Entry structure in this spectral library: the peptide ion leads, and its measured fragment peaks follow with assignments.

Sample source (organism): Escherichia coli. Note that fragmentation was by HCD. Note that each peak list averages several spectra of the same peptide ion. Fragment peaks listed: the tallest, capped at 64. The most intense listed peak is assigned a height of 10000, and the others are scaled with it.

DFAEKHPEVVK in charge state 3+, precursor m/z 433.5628
97.453 502
101.071 454
102.055 1201 "immonium E"
110.072 1552 "immonium H"
120.081 6709 "immonium F"
129.066 493
129.102 10000 "y1-H2O+"
130.086 2020 "y1-NH3+"
136.076 9858
143.118 1805
147.113 2756 "y1+"
171.113 316
173.092 497
173.128 433 "y3++"
175.087 842
175.119 1261
181.061 580
186.091 408
199.071 536
201.087 437
201.123 895
204.134 311
217.098 393
227.066 723
227.102 557
231.111 2896
234.145 369
235.107 8506 "a2+"
235.143 2123
240.134 2000
246.181 671 "y2+"
249.123 895
249.159 786
258.145 355
263.103 1208 "b2+"
263.138 418
265.118 634
283.103 428
286.176 651 "y5++"
293.113 413
304.161 326
315.166 472
326.172 884 "int PEV"
333.177 1237
345.250 345 "y3+"
351.166 1025
355.197 560
366.206 794
369.177 677
405.207 373
448.230 939
482.223 691
506.255 440
517.261 906
518.792 965 "y9++"
571.344 1926 "y5+"
590.313 462
603.308 4270
616.331 520
708.403 914 "y6+"
710.322 455 "b6-H2O+"
731.404 465
753.373 531
779.391 418
Confidence: firm, 99%

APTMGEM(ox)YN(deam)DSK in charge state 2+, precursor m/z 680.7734
104.053 728 "immonium M"
110.072 650
129.102 3406 "y1-H2O+"
130.086 1318 "y1-NH3+"
136.076 1262 "immonium Y"
141.102 7671 "a2+"
147.113 2852 "y1+"
157.097 1324
169.097 6675 "b2+"
171.113 1812 "int PT-CO"
175.119 613
178.054 905
181.097 1159 "int PT-H2O"
199.108 2939 "int PT"
205.101 1736 "int TM-CO"
210.025 1133
216.134 1252 "y2-H2O+"
226.119 1003
233.096 784 "int TM"
234.145 10000 "y2+"
252.134 2101 "b3-H2O+"
270.145 5474 "b3+"
312.138 883 "int PTM-H2O"
325.187 1359
330.149 588 "int PTM"
334.108 734 "int GEM(ox)"
349.172 3723 "y3+"
373.191 1036 "a4+"
401.188 930 "b4+"
464.198 3687 "y4+"
516.213 583 "int PTMGE"
546.205 796 "y9++"
555.723 562
566.201 677
585.291 743
587.248 825 "b6+"
587.722 1158 "y10-H2O++"
613.256 1995 "y11-CH4SO++"
627.260 2122 "y5+"
636.249 957 "y11-H2O++"
645.254 7080 "y11++"
648.774 1259 "precursor-CH4SO++"
662.339 789
671.322 875
672.281 718
710.305 988 "y6-CH4SO+"
718.847 833
719.348 1713
727.224 702
774.295 1680 "y6+"
839.339 568 "y7-CH4SO+"
858.261 689
896.361 3188 "y8-CH4SO+"
903.337 1359 "y7+"
942.340 684
960.360 7695 "y8+"
1027.407 1991 "y9-CH4SO+"
1056.366 990
1063.405 556 "b10-CH4SO+"
1091.402 4763 "y9+"
1127.407 1126 "b10+"
1128.442 2937 "y10-CH4SO+"
1174.435 656 "y10-H2O+"
1192.451 5054 "y10+"
Confidence: firm, 99%

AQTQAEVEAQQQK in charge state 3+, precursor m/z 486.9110
101.071 1794 "immonium Q"
102.055 6738 "immonium E"
110.072 7959
124.466 7075
124.474 9849
124.485 7710
124.495 10000
124.507 8276
124.515 8408
124.523 6157
124.531 6992
124.546 8794
124.554 4402
124.571 4417
129.102 1334 "y1-H2O+"
130.050 1197
130.086 972 "y1-NH3+"
147.113 1542 "y1+"
155.081 994
183.076 3320 "b2-NH3+"
200.103 4824 "b2+"
212.103 1104
240.098 1318
257.125 1066
258.145 1575 "y2-NH3+"
272.171 1170
275.171 1104 "y2+"
301.150 2091 "b3+"
301.773 6714
301.792 8433
311.135 1630
375.234 1708
386.203 2167 "y3-NH3+"
403.229 1223 "y3+"
500.246 1461 "b5+"
514.262 1844 "y4-NH3+"
602.325 5156 "y5+"
611.277 1198 "b6-H2O+"
629.289 1849 "b6+"
713.357 1405 "y6-H2O+"
731.368 5376 "y6+"
830.434 1208 "y7+"
Confidence: firm, 99%

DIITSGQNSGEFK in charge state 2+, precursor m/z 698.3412
110.072 1120
129.102 1300 "y1-H2O+"
130.050 581
130.086 592 "y1-NH3+"
143.118 1396
147.077 1127
147.113 1108 "y1+"
171.113 1085
174.600 725
174.619 568
175.119 2800
183.150 2103
187.145 1258
197.129 588
199.108 482
201.124 10000 "a2+"
211.145 2635
215.140 1734
217.119 5073
229.119 7467 "b2+"
234.108 1657
244.130 990
268.166 1186
272.161 503
276.170 458 "y2-H2O+"
294.182 2451 "y2+"
300.156 513
312.192 7074
314.169 797
318.166 3684
325.188 846
342.204 1125 "b3+"
365.219 867
383.231 2507
396.260 443
424.256 923
425.257 1709
443.251 710 "b4+"
454.308 818
464.286 440
480.244 968 "y4+"
482.300 2639
500.272 5197
510.297 1053
524.330 859
528.304 5485
567.279 1211 "y5+"
678.368 2471
680.433 758
681.316 1031 "y6+"
681.429 2201
809.388 460 "y7+"
845.925 618
846.427 713
866.401 3204 "y8+"
900.355 680
935.428 474 "y9-H2O+"
936.391 510
953.434 5309 "y9+"
1013.439 624
1036.462 459 "y10-H2O+"
1037.468 680
1054.481 7819 "y10+"
1167.566 1683 "y11+"
Confidence: firm, 99%

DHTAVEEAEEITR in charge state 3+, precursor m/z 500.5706
120.081 4111
129.103 3333
130.050 1758
130.065 964
130.087 1458
136.076 3472
145.097 2732
147.113 1992
155.081 1048
157.133 1267
158.093 1552 "y1-NH3+"
159.091 1626
173.092 2026
175.119 8716 "y1+"
185.128 1156
185.165 4019
197.128 857
199.181 10000
213.160 2037
215.139 1276
217.134 1755
218.151 786
223.154 779
225.098 1211 "a2+"
226.119 1056
227.176 9121
241.082 1780
245.129 2036
253.093 4543 "b2+"
257.160 895
259.092 1399
259.139 1829 "y2-NH3+"
276.167 4224 "y2+"
289.096 886
304.162 8320
316.165 3269
326.245 1578
336.129 1589 "b3-H2O+"
338.205 1708
354.139 2321 "b3+"
389.251 4490 "y3+"
407.167 2830 "b4-H2O+"
425.177 4009 "b4+"
472.256 947
484.254 1146
490.224 1343
496.250 942 "a5+"
506.237 1262 "b5-H2O+"
518.294 7144 "y4+"
524.247 4231 "b5+"
561.263 5742
629.326 1666 "y5-H2O+"
635.279 959 "b6-H2O+"
647.337 5952 "y5+"
653.290 3381 "b6+"
674.347 7168
718.375 3281 "y6+"
764.323 990 "b7-H2O+"
773.418 9751
782.332 2783 "b7+"
786.294 1346
847.416 1049 "y7+"
853.370 931 "b8+"
886.495 1511
Confidence: firm, 99%